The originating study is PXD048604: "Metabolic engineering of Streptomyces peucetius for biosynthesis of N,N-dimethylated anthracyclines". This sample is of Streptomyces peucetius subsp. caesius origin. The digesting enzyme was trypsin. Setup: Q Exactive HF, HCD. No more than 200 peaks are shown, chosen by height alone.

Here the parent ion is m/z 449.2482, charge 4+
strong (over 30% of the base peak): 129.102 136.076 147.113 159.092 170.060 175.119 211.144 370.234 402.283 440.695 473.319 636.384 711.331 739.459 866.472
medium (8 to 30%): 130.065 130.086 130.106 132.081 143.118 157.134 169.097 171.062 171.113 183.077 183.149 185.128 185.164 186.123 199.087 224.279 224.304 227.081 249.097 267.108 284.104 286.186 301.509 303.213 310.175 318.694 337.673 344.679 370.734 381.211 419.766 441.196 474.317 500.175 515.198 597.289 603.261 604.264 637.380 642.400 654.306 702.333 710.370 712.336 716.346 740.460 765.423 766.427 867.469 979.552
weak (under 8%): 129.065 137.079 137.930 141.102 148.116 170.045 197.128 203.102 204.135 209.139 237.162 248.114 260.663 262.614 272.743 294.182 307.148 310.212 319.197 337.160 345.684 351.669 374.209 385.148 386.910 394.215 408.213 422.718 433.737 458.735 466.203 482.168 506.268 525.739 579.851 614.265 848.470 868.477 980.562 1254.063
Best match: IAQHEHVLTEYAVKR (very strong, 99%)
Molecular formula: C80H128N24O23
Theoretical neutral mass: 1792.9584 Da
Mass error: +2.9 ppm
Share of listed intensity explained: 29%
Bond coverage: 10 of 14
Measured neutral mass: 1792.964 Da
Residues whose order the peaks leave open: I1-A2, Q3-H6
Identified fragments:
136.076,immonium Y
175.119,y1
866.472,y7
473.319,y4
636.384,y5
402.283,y3
765.423,y6
867.469,y7 13C
157.134,a2
318.694,y5 2+
979.552,y8
303.213,y2
286.186,y2-NH3
185.128,b2
766.427,y6 13C
716.346,b6
408.213,b7 2+
433.737,y7 2+
980.562,y8 13C
237.162,y4 2+
506.268,b9-H2O 2+
466.203,internal AQHE
319.197,y5 2+ 13C
374.209,y6-H2O 2+
337.160,internal AQH
137.079,immonium Y 13C
868.477,y7 13C2
848.470,y7-H2O
Another precursor seems to contribute: WGGTDAYK [z=2] - y1 147.113, y2 310.175, y3 381.211, y5 597.289, y6 654.306, y7 711.331